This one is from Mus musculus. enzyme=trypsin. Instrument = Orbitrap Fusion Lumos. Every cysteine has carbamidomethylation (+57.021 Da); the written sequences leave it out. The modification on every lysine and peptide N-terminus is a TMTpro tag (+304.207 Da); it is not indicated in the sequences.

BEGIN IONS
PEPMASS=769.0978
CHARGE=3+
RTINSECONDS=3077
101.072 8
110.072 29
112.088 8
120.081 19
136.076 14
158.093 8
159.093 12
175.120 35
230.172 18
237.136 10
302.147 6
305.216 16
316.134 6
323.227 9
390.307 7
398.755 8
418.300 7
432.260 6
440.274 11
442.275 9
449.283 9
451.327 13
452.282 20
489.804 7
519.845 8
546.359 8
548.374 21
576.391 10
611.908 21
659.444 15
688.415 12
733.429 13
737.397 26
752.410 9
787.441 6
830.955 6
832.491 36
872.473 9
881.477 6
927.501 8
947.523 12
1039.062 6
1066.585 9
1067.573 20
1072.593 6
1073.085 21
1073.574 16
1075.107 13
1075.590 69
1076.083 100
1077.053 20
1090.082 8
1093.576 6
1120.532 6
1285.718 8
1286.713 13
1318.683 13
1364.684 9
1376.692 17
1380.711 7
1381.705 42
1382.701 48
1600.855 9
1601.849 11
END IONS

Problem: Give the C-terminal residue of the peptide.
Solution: Arginine, R.

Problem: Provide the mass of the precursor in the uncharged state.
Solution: 2304.272 Da; that is (m/z − 1.00728) times 3.

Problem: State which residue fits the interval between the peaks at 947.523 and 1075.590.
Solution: The observed gap, 128.067, agrees with the residue mass of glutamine (Q), 128.059.

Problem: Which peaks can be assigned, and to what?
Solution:
y1: 175.120
y4: 432.260
y7: 733.429
y8: 832.491
y9: 947.523
y10: 1075.590
y12: 1285.718
y14^2: 752.410
y15: 1600.855
y17^2: 927.501
b1: 452.282
b10^2: 737.397
y1-17: 158.093
y3-17: 302.147
b3-17: 688.415
b13-17^2: 872.473
internal-PMS: 316.134
Imm-Q: 101.072
Imm-R-17: 112.088
Imm-F: 120.081
tag ion: 305.216
y15 isotope: 1601.849

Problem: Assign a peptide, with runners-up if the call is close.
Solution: FPRPMSPLQDVSTIIGSR
Conf.: almost certain